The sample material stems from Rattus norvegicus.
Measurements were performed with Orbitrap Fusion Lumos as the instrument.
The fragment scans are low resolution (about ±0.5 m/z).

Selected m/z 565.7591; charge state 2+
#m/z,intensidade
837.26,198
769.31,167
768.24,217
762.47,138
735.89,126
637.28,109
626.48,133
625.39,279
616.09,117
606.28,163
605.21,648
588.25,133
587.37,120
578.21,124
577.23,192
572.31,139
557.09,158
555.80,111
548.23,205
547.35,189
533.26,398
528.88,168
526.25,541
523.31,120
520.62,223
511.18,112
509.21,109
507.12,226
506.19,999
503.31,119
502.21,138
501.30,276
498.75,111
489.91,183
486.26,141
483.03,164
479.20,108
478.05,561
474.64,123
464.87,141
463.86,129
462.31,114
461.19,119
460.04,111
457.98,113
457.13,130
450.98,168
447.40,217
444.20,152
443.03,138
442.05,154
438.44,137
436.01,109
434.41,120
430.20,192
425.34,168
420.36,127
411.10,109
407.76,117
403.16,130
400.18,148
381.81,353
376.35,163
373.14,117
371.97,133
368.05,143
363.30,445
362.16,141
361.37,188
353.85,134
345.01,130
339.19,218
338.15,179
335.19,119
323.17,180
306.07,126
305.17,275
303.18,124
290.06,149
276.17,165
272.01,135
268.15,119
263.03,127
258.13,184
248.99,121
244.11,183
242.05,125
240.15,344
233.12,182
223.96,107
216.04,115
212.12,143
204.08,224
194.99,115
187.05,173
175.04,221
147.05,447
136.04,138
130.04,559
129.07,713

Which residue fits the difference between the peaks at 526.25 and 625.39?
The distance between the peaks is 99.14, which fits the residue mass of valine (V), 99.07.

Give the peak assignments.
129.07 y1-H2O+, 136.04 Imm-Y, 147.05 y1+, 212.12 a2+, 240.15 b2+, 276.17 y2+, 363.30 y3+, 381.81 y6++, 506.19 b4+, 507.12 b4+ iso1, 526.25 y4+, 588.25 b5-NH3+, 605.21 b5+, 606.28 b5+ iso1, 625.39 y5+, 626.48 y5+ iso1, 762.47 y6+, 768.24 b6+

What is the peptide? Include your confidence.
[-17.0265]-QQEHVYSEK, 0.99